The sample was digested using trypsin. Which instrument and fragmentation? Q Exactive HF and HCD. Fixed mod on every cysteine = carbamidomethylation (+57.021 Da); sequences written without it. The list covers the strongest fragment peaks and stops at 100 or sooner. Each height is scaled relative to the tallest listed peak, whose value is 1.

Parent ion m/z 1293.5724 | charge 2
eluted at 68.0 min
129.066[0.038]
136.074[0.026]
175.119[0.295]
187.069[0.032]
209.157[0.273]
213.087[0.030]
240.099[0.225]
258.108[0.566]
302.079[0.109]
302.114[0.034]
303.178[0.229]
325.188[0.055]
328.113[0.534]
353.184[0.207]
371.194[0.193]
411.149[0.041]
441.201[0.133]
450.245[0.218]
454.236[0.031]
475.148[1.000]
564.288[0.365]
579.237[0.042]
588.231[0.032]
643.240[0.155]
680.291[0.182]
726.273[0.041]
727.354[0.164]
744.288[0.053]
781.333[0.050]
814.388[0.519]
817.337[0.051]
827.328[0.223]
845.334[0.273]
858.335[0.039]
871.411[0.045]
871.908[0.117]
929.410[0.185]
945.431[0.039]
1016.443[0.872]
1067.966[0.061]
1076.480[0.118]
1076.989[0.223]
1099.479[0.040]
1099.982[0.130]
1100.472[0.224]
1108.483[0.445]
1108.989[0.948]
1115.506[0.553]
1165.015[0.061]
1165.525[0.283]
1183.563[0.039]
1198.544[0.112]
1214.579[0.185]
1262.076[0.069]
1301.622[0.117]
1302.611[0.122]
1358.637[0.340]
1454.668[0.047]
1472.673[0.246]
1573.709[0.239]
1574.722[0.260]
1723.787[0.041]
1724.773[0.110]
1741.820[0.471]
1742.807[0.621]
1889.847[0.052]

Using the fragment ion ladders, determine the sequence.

The precursor ion at m/z 1293.5724 carries charge 2+, so its neutral mass is 2585.130 Da.

In the y series, reading runs from the C-terminus and begins at water plus a proton (19.018):
y1 175.119: +156.101 = R
y2 303.178: +128.059 = Q
y3 450.245: +147.067 = F
y4 564.288: +114.043 = N
y5 727.354: +163.066 = Y
y6 814.388: +87.034 = S
y7 929.410: +115.022 = D
y8 1016.443: +87.033 = S
y9 1115.506: +99.063 = V
y10 1214.579: +99.073 = V
y11 1301.622: +87.043 = S
y12 1358.637: +57.015 = G
y13 1472.673: +114.036 = N
y14 1573.709: +101.036 = T
Step from the last y ion to MH+: 1012.43 = a gap, not read here

b ions read from the N-terminal end; the starting point is a proton (1.007):
b2 258.108: +257.101 = a gap, perhaps A + W, or C(+57.02) + P, or E + Q
b3 371.194: +113.086 = L/I
b(n) 845.334: +474.140 = a gap, not read here

Joining the ladders at b 845.334 and y 1573.709: 168.10 = a gap, perhaps A + P

Putting the steps together: [257.101 Da]L[474.140 Da][168.10 Da]TNGSVVSDSYNFQR. This is not a full sequence. Read L as L or I.

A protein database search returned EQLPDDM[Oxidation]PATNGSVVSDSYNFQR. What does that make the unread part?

The gap of 257.101 is EQ, calculated 257.101.
The gap of 474.140 is PDDM[Oxidation], calculated 474.142.
The gap of 168.10 is PA, calculated 168.090.
Calculated mass 2585.134 Da; observed 2585.130 Da.

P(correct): 0.99
Annotated peaks:
imm. Y: 136.074
y1: 175.119
internal PD: 213.087
b2-H2O: 240.099
b2: 258.108
y2: 303.178
internal PDD: 328.113
b3-H2O: 353.184
b3: 371.194
internal LPDD: 441.201
y3: 450.245
internal PDDM[Oxidation]: 475.148
y4: 564.288
internal PDDM[Oxidation]PA: 643.240
b6-H2O: 680.291
y5: 727.354
b7-CH4SO: 781.333
y6: 814.388
a7: 817.337
b7-H2O: 827.328
b7: 845.334
y16++: 871.411
y7: 929.410
y8: 1016.443
y20-CH4SO++: 1076.480
y20-CH4SO++ isotope: 1076.989
y20-H2O++: 1099.479
y20-NH3++: 1099.982
y20++: 1108.483
y20++ isotope: 1108.989
y9: 1115.506
y21++: 1165.015
y10: 1214.579
y11: 1301.622
y12: 1358.637
y13-H2O: 1454.668
y13: 1472.673
y14: 1573.709
y14 isotope: 1574.722
y16-H2O: 1723.787
y16-NH3: 1724.773
y16: 1741.820